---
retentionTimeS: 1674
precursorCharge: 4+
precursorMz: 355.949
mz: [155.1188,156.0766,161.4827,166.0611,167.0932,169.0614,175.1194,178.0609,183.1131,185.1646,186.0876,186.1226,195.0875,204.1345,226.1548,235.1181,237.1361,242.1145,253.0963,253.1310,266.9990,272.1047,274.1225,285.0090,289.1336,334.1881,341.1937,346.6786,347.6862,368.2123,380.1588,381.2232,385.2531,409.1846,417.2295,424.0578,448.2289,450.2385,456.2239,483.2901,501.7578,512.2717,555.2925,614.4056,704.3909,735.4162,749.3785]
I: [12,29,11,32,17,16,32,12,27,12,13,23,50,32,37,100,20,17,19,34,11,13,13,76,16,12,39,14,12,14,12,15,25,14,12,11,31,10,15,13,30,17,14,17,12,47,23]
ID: GQVLC(+57.02)KPGSIKPH
Assignment confidence: 0.99
Next best: nothing close
PTMs: carbamidomethylation on C5 | Chemical formula: C62H105N19O17S | Theoretical neutral mass: 1419.7657 Da | Cleavages seen: 6 of 12 | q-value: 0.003 | Source protein: Elongation factor Tu (tuf1, Q1LI13) | Location: 292-304 | Species: Cupriavidus metallidurans | Cleavage: one end was not made by the enzyme | Order not shown by the fragments: G1-Q2, V3-L4, C5-K6, P7-I10
Peak labels:
156.0766 → y1 +H
253.1310 → y2 +P
381.2232 → y3 +K
735.4162 → y7
368.2123 → y7(2+)
512.2717 → y9(2+) +C(+57.02)K
186.0876 → b2 +GQ
235.1181 → y2-H2O
169.0614 → b2-NH3

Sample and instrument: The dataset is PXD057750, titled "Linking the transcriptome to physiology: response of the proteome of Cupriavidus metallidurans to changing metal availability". The sample was prepared from Cupriavidus metallidurans CH34. Conditions of this sample: medium: Tris-buffered mineral salt medium with sodium gluconate. Proteolysis was carried out with trypsin. Setup: Orbitrap Exploris 480, HCD.